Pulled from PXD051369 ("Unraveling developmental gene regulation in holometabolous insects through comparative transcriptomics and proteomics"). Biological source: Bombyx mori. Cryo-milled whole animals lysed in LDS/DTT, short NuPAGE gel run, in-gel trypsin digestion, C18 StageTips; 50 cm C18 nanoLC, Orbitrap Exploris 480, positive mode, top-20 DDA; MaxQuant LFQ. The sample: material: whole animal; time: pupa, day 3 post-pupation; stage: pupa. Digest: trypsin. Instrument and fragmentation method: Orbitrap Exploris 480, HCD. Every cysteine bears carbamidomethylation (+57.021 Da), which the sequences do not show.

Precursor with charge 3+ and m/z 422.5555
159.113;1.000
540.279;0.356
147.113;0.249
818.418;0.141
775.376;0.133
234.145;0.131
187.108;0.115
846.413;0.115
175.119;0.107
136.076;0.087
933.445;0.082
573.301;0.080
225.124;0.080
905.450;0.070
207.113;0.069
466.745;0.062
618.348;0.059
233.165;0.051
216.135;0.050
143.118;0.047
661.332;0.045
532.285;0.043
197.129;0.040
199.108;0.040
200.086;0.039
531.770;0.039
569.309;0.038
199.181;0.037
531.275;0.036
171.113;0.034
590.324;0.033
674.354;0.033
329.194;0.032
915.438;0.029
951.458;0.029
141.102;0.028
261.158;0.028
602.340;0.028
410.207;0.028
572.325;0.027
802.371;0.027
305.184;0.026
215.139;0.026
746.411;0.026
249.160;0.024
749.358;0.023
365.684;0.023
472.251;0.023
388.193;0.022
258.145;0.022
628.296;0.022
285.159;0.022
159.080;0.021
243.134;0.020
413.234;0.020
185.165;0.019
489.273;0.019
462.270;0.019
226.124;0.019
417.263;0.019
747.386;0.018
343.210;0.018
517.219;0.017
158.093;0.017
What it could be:
1. SVFIRDENASK, probability 0.99
Mods: none; Molecular formula: C54H88N16O19; Mass error: +2.8 ppm; Matched intensity: 52%; Bonds covered: 6 of 10
Fragment assignments:
- 147.113: y(1)
- 159.113: a(2)
- 187.108: b(2)
- 216.135: y(2)-H2O
- 233.165: FI-CO internal
- 234.145: y(2)
- 261.158: FI internal
- 305.184: y(3)
- 410.207: y(7) 2+
- 417.263: FIR internal
- 466.745: y(8) 2+
- 531.275: y(9)-H2O 2+
- 531.770: y(9)-NH3 2+
- 540.279: y(9) 2+
- 802.371: y(7)-NH3